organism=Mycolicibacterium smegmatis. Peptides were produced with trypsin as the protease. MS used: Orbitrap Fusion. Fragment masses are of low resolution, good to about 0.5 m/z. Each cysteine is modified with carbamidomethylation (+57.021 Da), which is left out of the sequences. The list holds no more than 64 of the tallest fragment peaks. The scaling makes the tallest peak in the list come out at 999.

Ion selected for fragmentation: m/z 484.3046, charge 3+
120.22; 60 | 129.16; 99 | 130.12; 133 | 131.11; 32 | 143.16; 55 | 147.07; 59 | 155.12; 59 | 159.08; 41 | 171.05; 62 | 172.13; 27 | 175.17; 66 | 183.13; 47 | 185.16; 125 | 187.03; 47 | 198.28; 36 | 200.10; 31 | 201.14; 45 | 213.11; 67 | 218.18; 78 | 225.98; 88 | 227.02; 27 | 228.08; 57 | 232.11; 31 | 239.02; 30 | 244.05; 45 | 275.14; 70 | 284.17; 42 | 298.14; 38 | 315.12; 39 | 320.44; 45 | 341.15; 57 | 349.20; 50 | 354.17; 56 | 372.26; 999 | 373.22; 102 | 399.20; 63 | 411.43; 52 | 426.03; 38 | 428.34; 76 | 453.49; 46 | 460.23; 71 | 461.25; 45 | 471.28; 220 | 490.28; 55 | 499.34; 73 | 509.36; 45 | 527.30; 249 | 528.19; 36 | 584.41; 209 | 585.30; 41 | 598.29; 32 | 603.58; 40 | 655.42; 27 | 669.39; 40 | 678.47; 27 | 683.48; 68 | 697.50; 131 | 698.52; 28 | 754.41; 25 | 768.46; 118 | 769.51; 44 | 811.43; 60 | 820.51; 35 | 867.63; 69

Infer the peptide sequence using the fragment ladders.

The precursor, m/z 484.3046 with charge state 3+, has neutral mass 1449.892 Da.

y series | from C-terminus | start H2O + H+ (19.018):
y1 147.07: +128.05 = K/Q
y2 218.18: +71.11 = A
y3 275.14: +56.96 = G
y4 372.26: +97.12 = P
y5 471.28: +99.02 = V
y6 584.41: +113.13 = L/I
y7 683.48: +99.07 = V
y8 754.41: +70.93 = A
Step from the final y ion to the whole peptide (MH+): 696.49 = an unread stretch

b-ion series, N-terminus onward, starting at 1.007 (a proton):
b? 315.12: +314.11 = a mass that would fit K/Q + W
b? 428.34: +113.22 = L/I
b? 527.30: +98.96 = V
b? 697.50: +170.20 = a mass that would fit A + V, or G + L/I
b? 768.46: +70.96 = A
b? 867.63: +99.17 = V

Combined: <gap 314.11>LV<gap 170.20>AVLVPGA(K/Q). These steps give only the mass of each gap. Mass does not tell L from I, so L stands for either.

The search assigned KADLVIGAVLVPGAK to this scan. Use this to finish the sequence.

KAD accounts for the 314.11 gap (calc. 314.159).
IG accounts for the 170.20 gap (calc. 170.106).
The whole peptide comes to 1449.892 Da, against 1449.892 measured.

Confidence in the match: secure
Assigned peaks:
147.07 y1 +K
218.18 y2 +A
275.14 y3 +G
372.26 y4 +P
471.28 y5 +V
584.41 y6 +L
683.48 y7 +V
754.41 y8 +A
315.12 b3 +KAD
428.34 b4 +L
527.30 b5 +V
697.50 b7 +IG
349.20 b7++
768.46 b8 +A
867.63 b9 +V
129.16 y1-H2O
130.12 y1-NH3
201.14 y2-NH3
183.13 b2-NH3
298.14 b3-NH3
509.36 b5-H2O
373.22 y4 M+1
528.19 b5 M+1
585.30 y6 M+1
698.52 b7 M+1
769.51 b8 M+1